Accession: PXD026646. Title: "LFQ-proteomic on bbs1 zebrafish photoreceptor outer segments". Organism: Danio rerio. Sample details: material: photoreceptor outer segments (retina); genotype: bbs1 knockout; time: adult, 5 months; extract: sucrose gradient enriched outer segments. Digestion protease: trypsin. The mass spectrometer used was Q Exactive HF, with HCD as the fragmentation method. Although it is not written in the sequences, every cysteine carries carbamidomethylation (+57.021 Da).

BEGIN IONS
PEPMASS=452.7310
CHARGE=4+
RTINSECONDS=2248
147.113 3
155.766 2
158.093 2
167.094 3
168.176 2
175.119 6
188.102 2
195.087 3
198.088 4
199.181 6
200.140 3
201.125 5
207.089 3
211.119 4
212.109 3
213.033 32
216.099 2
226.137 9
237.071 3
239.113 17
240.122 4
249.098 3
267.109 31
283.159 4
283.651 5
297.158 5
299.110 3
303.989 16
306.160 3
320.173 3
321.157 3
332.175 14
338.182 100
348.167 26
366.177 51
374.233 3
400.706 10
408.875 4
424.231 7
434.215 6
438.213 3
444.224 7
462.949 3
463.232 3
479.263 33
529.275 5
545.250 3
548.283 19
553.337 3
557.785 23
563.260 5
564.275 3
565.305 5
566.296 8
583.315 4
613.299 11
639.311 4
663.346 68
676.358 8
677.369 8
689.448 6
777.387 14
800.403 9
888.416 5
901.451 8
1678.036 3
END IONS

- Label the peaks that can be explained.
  {"y1-NH3": 158.093, "y1": 175.119, "int. SQ-CO": 188.102, "int. SQ-H2O": 198.088, "int. IS": 201.125, "int. SQ": 216.099, "a2": 239.113, "b2-H2O": 249.098, "b2": 267.109, "b5++": 283.651, "y2-H2O": 320.173, "y2-NH3": 321.157, "y5++": 332.175, "y2": 338.182, "b3-H2O": 348.167, "b3": 366.177, "y6++": 400.706, "int. HPID": 463.232, "b4": 479.263, "y9++": 529.275, "b5-H2O": 548.283, "y10++": 557.785, "b5": 566.296, "b12-NH3++": 613.299, "y5": 663.346, "y6": 800.403, "y7": 901.451}

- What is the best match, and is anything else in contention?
  * HEVISQGGVTHPIDYR - 99%

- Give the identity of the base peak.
  The ion observed at m/z 338.182 is y2. It represents the last 2 residues (YR), charge 1+.